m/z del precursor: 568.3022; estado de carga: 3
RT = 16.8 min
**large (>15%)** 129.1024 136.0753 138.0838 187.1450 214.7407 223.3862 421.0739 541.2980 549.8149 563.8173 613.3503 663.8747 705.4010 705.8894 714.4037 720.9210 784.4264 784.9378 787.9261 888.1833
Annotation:
y10++ 563.8173
y11++ 613.3503
y12++ 663.8747
y13++ 714.4037
y1-H2O 129.1024
y13-H2O++ 705.4010
y13-NH3++ 705.8894
Putative IDs:
1. AGM[Oxidation]TTVVRDLDRPGAK (very likely, 90%)
PTMs: oxidation on M3 | Theoretical neutral mass: 1701.8832 Da | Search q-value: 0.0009 | Protein: Large ribosomal subunit protein uL3 (ASPBRDRAFT_192519, A0A1L9UXM0) | Organism: Aspergillus brasiliensis | Measured neutral mass: 1701.885 Da | Order not shown by the fragments: A1-M3, V7-K16

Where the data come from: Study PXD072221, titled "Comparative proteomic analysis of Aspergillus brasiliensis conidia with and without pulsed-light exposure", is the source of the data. organism=Aspergillus brasiliensis CBS 101740. Experimental condition: strain: CBS 101740; material: conidia; treatment: pulsed light; dose: 1.24 J/cm2. Peptides were produced with trypsin as the protease. Acquisition instrument: Q Exactive HF.